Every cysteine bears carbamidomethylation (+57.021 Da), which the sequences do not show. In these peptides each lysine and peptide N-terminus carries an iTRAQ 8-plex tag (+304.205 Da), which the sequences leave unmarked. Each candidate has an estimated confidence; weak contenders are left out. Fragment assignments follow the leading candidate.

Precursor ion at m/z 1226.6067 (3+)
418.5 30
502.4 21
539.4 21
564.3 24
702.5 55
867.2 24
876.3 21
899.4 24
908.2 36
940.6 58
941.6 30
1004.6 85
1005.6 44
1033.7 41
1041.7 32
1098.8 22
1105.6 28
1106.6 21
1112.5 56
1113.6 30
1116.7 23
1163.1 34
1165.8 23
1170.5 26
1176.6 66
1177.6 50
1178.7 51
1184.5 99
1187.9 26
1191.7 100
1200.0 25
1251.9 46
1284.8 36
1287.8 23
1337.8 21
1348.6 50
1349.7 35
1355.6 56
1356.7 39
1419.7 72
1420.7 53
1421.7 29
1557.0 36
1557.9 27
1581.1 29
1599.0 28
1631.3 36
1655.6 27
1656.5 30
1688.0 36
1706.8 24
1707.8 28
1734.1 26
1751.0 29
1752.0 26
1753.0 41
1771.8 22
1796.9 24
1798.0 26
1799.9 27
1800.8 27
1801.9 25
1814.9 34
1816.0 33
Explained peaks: none made
Potential peptides: unknown
Precursor neutral mass: 3676.798 Da

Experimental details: The sample was sourced from Rattus rattus. Sample details: material: INS-1E insulinoma cells; strain: INS-1E. Proteins were digested with trypsin. MS2 spectra: CID, acquired on LTQ Orbitrap Velos. Fragment tolerance: 0.5 m/z.